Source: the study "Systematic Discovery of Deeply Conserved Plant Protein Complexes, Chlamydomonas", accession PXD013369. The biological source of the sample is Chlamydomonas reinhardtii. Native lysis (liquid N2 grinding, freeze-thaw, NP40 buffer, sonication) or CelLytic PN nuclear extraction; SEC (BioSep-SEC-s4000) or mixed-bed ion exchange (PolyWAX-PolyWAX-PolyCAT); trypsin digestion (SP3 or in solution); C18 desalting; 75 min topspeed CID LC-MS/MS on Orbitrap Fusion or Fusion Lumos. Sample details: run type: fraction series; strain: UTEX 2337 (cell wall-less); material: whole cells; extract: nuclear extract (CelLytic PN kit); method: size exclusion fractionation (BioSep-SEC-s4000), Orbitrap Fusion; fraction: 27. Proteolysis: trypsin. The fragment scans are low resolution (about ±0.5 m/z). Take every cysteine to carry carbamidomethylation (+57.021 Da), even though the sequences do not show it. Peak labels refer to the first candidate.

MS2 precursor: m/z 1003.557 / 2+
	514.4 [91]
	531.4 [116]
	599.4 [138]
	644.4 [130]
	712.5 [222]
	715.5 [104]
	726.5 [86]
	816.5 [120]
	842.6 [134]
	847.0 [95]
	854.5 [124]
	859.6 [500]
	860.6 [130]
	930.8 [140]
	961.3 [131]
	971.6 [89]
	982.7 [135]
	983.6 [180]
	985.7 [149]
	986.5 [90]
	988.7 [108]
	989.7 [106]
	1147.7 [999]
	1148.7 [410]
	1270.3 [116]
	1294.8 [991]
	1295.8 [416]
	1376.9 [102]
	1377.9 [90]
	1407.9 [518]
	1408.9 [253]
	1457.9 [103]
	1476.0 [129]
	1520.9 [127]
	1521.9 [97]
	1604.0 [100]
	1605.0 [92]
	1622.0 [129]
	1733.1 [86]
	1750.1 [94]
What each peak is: 514.4 is y4-17; 531.4 is y4; 599.4 is b5; 644.4 is y5; 712.5 is b6; 715.5 is y6; 816.5 is y7; 842.6 is b7-17; 859.6 is b7; 860.6 is b7 M+1; 930.8 is b16^2+ or y16-18^2+; 982.7 is y9-18; 983.6 is y9-17; 988.7 is b8-18; 1147.7 is y10; 1148.7 is y10 M+1; 1294.8 is y11; 1295.8 is y11 M+1; 1407.9 is y12; 1408.9 is y12 M+1; 1457.9 is b13-18; 1476.0 is b13; 1520.9 is y13; 1521.9 is y13 M+1; 1604.0 is b14; 1605.0 is b14 M+1; 1622.0 is y14; 1733.1 is y15-17; 1750.1 is y15
Best match: KQQTLLFFPSTALQQQK
ID confidence: 99%
From protein: Uncharacterized protein (CHLRE_17g712300v5, A0A2K3CPR2); Protein positions: 143-159; Neutral mass: 2005.099 Da; Residues whose order the peaks leave open: K1-Q2, F8-S10, Q15-K17